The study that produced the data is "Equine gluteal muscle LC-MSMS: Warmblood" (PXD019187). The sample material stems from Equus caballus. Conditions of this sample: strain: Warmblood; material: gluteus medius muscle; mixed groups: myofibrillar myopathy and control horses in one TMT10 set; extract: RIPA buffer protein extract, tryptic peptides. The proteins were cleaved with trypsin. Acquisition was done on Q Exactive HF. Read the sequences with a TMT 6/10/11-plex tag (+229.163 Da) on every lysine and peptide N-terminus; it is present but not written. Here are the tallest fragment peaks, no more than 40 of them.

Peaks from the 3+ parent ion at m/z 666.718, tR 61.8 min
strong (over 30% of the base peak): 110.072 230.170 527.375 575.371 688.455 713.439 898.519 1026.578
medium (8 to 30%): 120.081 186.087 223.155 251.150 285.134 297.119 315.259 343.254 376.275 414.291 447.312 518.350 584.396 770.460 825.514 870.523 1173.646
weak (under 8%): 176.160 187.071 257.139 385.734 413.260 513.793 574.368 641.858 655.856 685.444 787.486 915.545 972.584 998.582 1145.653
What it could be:
#1 IAIGEGQQFHLGAAK 99%
Formula: C85[13C]8H150N22[15N]2O24
Calculated monoisotopic mass: 1997.1464 Da
Bonds covered: 14 of 14
Organism: Equus caballus
Precursor neutral mass: 1997.132 Da
Peak identities: Imm-H at 110.072, Imm-F at 120.081, GQ internal at 186.087, GE internal at 187.071, HL-CO internal at 223.155, intact tag at 230.170, HL internal at 251.150, FH-CO internal at 257.139, FH internal at 285.134, a1 at 315.259, b1 at 343.254, y1 at 376.275, y6²⁺ at 413.260, b2 at 414.291, y2 at 447.312, y3 at 518.350, b3 at 527.375, y4 at 575.371, b4 at 584.396, b10²⁺ at 655.856, a5 at 685.444, y5 at 688.455, b5 at 713.439, b6 at 770.460, y6 at 825.514, a7 at 870.523, b7 at 898.519, y7 at 972.584, a8 at 998.582, b8 at 1026.578, a9 at 1145.653, b9 at 1173.646